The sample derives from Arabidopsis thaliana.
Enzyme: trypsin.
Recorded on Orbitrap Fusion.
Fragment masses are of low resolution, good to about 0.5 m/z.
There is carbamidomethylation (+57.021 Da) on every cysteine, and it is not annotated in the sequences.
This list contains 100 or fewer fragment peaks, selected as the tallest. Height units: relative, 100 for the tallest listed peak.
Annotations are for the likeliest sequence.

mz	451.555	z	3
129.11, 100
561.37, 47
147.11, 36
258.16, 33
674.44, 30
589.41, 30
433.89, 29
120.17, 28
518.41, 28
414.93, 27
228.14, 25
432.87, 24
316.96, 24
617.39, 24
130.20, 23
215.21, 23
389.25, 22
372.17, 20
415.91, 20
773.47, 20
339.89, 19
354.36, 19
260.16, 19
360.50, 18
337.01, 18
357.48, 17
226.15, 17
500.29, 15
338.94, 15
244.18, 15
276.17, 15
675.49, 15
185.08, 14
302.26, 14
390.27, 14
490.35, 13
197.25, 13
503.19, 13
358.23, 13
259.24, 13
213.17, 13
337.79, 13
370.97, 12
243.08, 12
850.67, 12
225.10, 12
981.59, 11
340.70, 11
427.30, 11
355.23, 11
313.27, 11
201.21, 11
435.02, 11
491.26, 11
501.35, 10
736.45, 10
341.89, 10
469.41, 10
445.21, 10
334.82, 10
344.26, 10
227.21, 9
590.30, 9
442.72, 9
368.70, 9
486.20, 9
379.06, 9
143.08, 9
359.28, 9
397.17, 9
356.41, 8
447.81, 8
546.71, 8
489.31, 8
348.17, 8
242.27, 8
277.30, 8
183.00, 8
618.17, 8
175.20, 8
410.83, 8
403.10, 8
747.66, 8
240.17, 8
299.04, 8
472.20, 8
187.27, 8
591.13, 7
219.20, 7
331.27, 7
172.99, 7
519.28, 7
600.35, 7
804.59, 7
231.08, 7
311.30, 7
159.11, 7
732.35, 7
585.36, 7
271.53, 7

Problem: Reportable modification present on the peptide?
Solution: The answer is no.

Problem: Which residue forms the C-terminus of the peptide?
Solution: It is lysine (K).

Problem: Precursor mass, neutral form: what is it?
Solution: 1351.643 Da, calculated as (m/z − 1.00728) × 3.

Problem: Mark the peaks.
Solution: 147.11: y1 +K, 276.17: y2 +E, 389.25: y3 +I, 518.41: y4 +E, 589.41: y5 +A, 736.45: y6 +F, 368.70: y6^2+, 981.59: y8 +MN, 129.11: b2 +GA, 244.18: b3 +D, 503.19: b5 +KM, 617.39: b6 +N, 258.16: y2-18, 226.15: b3-18, 600.35: b6-17, 120.17: Imm-F, 519.28: y4 iso1, 590.30: y5 iso1

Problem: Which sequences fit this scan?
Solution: GADKMNFAEIEK - high